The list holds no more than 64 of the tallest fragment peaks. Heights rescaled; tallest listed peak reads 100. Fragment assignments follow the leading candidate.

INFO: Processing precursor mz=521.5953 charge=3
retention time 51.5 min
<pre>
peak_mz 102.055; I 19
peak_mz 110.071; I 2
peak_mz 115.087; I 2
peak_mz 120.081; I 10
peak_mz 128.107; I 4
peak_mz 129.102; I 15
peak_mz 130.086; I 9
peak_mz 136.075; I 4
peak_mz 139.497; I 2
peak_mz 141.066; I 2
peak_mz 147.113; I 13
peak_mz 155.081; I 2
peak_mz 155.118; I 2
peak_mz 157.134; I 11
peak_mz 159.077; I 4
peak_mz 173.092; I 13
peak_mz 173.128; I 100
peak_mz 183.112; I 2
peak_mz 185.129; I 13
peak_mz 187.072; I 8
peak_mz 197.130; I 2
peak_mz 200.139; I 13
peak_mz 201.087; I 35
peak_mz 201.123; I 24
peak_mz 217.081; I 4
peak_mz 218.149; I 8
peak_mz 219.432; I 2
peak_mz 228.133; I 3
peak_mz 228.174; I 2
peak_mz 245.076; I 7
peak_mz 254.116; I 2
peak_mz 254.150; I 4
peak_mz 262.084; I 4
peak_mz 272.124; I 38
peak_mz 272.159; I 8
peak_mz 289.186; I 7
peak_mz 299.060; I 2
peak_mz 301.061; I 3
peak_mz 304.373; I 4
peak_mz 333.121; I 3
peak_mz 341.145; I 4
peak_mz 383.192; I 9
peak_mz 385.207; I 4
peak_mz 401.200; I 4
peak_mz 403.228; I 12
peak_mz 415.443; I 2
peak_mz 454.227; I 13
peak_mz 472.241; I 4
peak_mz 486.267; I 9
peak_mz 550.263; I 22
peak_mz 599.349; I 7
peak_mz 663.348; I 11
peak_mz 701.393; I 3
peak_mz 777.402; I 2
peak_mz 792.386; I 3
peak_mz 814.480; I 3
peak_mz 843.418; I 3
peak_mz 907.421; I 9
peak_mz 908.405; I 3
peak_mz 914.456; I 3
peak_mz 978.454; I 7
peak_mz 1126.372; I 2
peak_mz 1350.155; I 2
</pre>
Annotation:
  102.055 imm(E)
  129.102 y1-H2O
  130.086 y1-NH3
  147.113 y1
  157.134 internal IA-CO
  159.077 internal AD-CO
  173.092 internal AE-CO
  173.128 a2
  183.112 b2-H2O
  185.129 internal IA
  187.072 internal AD
  200.139 y2-H2O
  201.087 internal AE
  201.123 b2
  217.081 internal DE-CO
  218.149 y2
  245.076 internal DE
  254.150 b3-H2O
  262.084 internal M(+15.99)N
  272.124 internal AEA
  272.159 b3
  289.186 y3
  333.121 internal M(+15.99)NA
  383.192 b4-H2O
  385.207 internal IAEA
  401.200 b4
  403.228 y4
  454.227 b5-H2O
  472.241 b5
  486.267 y5-CH4SO
  550.263 y5
  599.349 y6-CH4SO
  663.348 y6
  792.386 y7
  843.418 y8-CH4SO
  907.421 y8
  914.456 y9-CH4SO
  978.454 y9
Sequence: SIAEALADEIM(+15.99)NAAK
Estimated probability: 99%
Alternative assignments: -
Precursor mass error: -1.1 ppm | Explained intensity: 87% | Residues the ladder does not order: S1-I2

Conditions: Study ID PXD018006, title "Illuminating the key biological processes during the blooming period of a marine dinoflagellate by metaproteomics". Species of origin: Prorocentrum donghaiense. Experimental condition: material: cells (field phytoplankton); setting: coastal sea, dinoflagellate bloom area; extract: tryptic peptides, high-pH reversed-phase fraction. Digestion: trypsin. Acquisition: HCD on Q Exactive HF.